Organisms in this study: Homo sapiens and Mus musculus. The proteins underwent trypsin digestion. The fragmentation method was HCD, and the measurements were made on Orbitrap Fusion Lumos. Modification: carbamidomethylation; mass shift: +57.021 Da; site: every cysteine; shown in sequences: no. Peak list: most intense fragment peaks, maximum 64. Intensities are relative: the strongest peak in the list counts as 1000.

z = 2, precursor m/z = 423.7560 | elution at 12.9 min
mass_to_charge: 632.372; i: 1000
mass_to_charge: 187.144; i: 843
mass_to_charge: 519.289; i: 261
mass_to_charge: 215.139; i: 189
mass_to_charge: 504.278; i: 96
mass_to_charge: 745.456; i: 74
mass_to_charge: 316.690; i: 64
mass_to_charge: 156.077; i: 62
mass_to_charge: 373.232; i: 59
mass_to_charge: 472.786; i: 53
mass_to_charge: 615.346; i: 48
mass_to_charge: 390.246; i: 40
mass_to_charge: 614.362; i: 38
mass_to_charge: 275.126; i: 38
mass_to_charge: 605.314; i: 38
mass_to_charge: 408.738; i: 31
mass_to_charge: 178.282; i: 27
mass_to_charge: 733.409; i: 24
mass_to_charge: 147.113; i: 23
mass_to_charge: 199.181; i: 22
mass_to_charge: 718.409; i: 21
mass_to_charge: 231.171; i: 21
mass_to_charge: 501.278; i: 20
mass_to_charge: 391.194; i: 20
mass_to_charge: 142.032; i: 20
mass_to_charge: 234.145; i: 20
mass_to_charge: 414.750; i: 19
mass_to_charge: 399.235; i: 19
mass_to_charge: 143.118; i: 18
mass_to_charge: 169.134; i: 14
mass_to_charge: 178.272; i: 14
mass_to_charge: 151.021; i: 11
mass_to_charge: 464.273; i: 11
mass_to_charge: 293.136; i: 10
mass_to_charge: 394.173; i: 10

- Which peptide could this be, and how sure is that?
  1. TLIERSK, 0.99

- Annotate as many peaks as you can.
  147.113 = y1, 187.144 = a2, 215.139 = b2, 234.145 = y2, 316.690 = y5²⁺, 373.232 = y6²⁺, 390.246 = y3, 399.235 = internal IER, 414.750 = p-H2O²⁺, 501.278 = y4-H2O, 519.289 = y4, 614.362 = y5-H2O, 615.346 = y5-NH3, 632.372 = y5, 745.456 = y6

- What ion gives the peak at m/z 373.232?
  m/z 373.232 represents y6²⁺, namely the last 6 residues (LIERSK), charge 2+.

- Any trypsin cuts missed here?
  Missed cleavage count: 1; located after R5.

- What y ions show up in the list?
  y1, y2, y3, y4, y5 and y6.